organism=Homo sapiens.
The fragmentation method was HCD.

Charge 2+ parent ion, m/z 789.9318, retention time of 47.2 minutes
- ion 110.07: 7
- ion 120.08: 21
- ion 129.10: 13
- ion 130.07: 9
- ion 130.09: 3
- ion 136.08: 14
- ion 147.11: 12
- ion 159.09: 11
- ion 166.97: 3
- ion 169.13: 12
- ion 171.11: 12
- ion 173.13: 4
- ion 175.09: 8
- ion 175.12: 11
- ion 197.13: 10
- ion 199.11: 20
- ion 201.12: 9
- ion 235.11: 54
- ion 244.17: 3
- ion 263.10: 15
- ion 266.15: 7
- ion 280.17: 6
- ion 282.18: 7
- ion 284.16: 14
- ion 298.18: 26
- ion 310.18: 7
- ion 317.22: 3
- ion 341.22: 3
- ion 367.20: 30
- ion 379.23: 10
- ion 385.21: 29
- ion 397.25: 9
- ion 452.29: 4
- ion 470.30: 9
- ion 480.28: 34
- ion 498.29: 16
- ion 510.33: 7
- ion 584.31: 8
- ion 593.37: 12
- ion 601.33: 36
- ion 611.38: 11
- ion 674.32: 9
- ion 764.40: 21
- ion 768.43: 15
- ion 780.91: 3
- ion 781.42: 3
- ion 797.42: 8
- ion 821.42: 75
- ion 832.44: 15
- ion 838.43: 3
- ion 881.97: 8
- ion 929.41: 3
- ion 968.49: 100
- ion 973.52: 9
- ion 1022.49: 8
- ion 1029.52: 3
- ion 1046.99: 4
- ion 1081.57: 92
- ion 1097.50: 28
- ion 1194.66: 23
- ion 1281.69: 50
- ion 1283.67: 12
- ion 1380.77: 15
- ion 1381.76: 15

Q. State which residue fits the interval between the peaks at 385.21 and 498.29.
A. The gap amounts to 113.08; the matching residue is leucine or isoleucine (L/I) at residue mass 113.08.

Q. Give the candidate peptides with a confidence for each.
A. TPVSILFGYPLSER - very strong, 99%

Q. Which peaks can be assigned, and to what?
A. 175.12 = y1 | 601.33 = y5 | 764.40 = y6 | 821.42 = y7 | 968.49 = y8 | 1081.57 = y9 | 1194.66 = y10 | 1281.69 = y11 | 199.11 = b2 | 298.18 = b3 | 385.21 = b4 | 498.29 = b5 | 611.38 = b6 | 584.31 = y5-17 | 280.17 = b3-18 | 367.20 = b4-18 | 480.28 = b5-18 | 593.37 = b6-18 | 171.11 = a2 | 470.30 = a5 | 781.42 = prec-17(2+) | 169.13 = internal-PV-28 | 173.13 = internal-SI-28 | 197.13 = internal-PV | 201.12 = internal-SI | 266.15 = internal-PVS-18 | 284.16 = internal-PVS | 397.25 = internal-PVSI | 510.33 = internal-PVSIL | 120.08 = imm. F | 136.08 = imm. Y

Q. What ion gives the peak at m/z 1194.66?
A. The peak at m/z 1194.66 is y10: the last 10 residues (ILFGYPLSER), charge 1+.